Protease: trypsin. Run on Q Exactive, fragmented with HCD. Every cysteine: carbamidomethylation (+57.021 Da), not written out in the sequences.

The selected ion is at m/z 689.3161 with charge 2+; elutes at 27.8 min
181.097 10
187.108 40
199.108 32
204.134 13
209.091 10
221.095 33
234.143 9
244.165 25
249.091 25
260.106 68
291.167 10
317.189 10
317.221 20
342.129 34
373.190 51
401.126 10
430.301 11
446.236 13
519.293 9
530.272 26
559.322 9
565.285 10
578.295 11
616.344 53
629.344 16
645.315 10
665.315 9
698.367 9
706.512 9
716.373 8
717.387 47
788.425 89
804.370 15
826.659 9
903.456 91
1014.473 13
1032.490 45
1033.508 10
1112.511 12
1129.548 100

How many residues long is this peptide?
A total of 13 residues.

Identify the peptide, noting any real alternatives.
{"M[+15.9949]TPEDATGLEAAR": "90%"}

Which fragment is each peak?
{"y(11)+": 1129.548, "y(9)+": 903.456, "y(8)+": 788.425, "y(6)+": 616.344, "y(7)+": 717.387, "y(10)+": 1032.490, "int PED": 342.129, "a(2)+": 221.095, "int TP": 199.108, "b(2)+": 249.091, "y(4)+": 446.236, "y(10)-H2O+": 1014.473, "y(11)-NH3+": 1112.511, "int TP-H2O": 181.097, "y(3)+": 317.189, "y(11)++": 565.285, "y(5)+": 559.322}

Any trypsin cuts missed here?
Zero.